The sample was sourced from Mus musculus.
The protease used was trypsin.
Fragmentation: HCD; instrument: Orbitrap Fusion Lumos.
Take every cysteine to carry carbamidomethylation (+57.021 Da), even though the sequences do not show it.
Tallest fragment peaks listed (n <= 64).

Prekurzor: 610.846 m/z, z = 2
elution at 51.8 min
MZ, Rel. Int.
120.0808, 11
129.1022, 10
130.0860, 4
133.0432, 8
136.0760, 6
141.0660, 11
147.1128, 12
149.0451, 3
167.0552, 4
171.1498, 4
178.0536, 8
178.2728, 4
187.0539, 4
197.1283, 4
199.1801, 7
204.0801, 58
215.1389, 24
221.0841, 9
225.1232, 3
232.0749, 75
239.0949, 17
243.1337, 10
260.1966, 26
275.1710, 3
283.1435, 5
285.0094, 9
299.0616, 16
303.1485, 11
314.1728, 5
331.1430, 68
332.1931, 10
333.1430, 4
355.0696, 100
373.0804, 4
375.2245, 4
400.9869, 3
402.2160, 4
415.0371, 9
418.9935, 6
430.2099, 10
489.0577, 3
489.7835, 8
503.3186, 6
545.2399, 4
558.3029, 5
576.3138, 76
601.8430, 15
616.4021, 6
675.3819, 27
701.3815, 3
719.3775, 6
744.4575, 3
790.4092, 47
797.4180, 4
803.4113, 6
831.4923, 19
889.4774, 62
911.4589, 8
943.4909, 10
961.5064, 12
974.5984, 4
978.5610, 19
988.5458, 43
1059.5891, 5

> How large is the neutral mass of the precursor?
It is 1219.677 Da, since (m/z − 1.00728) × 2 gives that value.

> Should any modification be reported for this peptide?
None.

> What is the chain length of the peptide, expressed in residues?
A total of 10 residues.

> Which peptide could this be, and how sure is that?
ELFSQIKDLK (confidence 99%)

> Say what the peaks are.
120.0808,imm. F
129.1022,y1-H2O
130.0860,y1-NH3
147.1128,y1
215.1389,a2
225.1232,b2-H2O
243.1337,b2
260.1966,y2
375.2245,y3
489.7835,y8++
503.3186,y4
601.8430,precursor-H2O++
616.4021,y5
744.4575,y6
831.4923,y7
943.4909,b8-H2O
961.5064,b8
978.5610,y8
Another precursor seems to contribute: CAVVDVPFGGAK, charge 2, m/z 610.31; its peaks: b2 232.0749, y3 275.1710, b3 331.1430, y4 332.1931, b4 430.2099, b5 545.2399, y6 576.3138, y7 675.3819, y8 790.4092, y9 889.4774, y10 988.5458, y11 1059.5891